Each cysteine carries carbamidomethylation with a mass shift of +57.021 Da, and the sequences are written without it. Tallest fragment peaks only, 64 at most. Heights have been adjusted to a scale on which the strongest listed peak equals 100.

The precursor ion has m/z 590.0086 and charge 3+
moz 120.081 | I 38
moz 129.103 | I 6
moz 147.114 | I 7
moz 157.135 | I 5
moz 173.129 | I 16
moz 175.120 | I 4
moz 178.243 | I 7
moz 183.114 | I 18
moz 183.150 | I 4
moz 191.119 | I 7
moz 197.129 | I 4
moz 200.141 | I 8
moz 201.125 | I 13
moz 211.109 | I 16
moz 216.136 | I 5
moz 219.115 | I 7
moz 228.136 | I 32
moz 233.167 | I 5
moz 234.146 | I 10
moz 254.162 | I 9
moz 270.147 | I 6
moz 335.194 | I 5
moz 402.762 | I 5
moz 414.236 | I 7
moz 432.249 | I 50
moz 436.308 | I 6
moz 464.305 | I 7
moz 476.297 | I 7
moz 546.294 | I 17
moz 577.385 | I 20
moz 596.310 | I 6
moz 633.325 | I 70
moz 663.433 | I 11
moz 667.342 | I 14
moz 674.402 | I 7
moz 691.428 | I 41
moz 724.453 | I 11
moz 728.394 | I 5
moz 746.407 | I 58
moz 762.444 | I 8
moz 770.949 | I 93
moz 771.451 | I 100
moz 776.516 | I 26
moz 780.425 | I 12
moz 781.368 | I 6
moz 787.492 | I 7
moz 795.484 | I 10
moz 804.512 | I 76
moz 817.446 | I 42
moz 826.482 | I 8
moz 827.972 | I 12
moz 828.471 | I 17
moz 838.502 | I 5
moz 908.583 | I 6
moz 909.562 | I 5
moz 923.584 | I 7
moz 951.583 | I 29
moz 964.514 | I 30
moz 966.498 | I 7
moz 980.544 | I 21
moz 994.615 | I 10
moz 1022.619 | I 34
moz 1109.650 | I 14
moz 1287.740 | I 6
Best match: LNPRPIIFALSNPTSK
Confidence: 99%
Mods: none
Chemical formula: C81H134N22O22
Calculated mass: 1767.0043 Da
Mass error: -0.2 ppm
From protein: Malic enzyme (men-1, Q9U296)
Position in protein: 436-451
Organism: Caenorhabditis elegans
Residues whose order the peaks leave open: P3-R4, P5-I6
What each peak is: imm(F) at 120.081 | y1-H2O at 129.103 | y1 at 147.114 | internal-LS-CO at 173.129 | internal-LS-H2O at 183.114 | internal-FA-CO at 191.119 | a2 at 200.141 | internal-LS at 201.125 | b2-NH3 at 211.109 | y2-H2O at 216.136 | internal-FA at 219.115 | b2 at 228.136 | y2 at 234.146 | internal-PR at 254.162 | y3 at 335.194 | b7(2+) at 402.762 | y4-H2O at 414.236 | y4 at 432.249 | b8(2+) at 476.297 | y5 at 546.294 | internal-PRPII at 577.385 | y6 at 633.325 | a6 at 663.433 | b6-NH3 at 674.402 | b6 at 691.428 | internal-PRPIIF at 724.453 | y7-H2O at 728.394 | y7 at 746.407 | y14-NH3(2+) at 762.444 | y14(2+) at 770.949 | y14(2+) isotope at 771.451 | a7 at 776.516 | b7-NH3 at 787.492 | b7 at 804.512 | y8 at 817.446 | y15(2+) at 827.972 | y15(2+) isotope at 828.471 | a8 at 923.584 | b8 at 951.583 | y9 at 964.514 | b9 at 1022.619 | y12 at 1287.740

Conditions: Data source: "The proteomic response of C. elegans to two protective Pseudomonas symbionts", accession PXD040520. Organism: Caenorhabditis elegans. Sample conditions: material: whole body; genotype: wild type; treatment: Pseudomonas lurida MYb11; time: 12 h post L4 (young adult); medium: peptone-free medium plates. The proteins underwent trypsin digestion. Instrument: Orbitrap Fusion Lumos, HCD.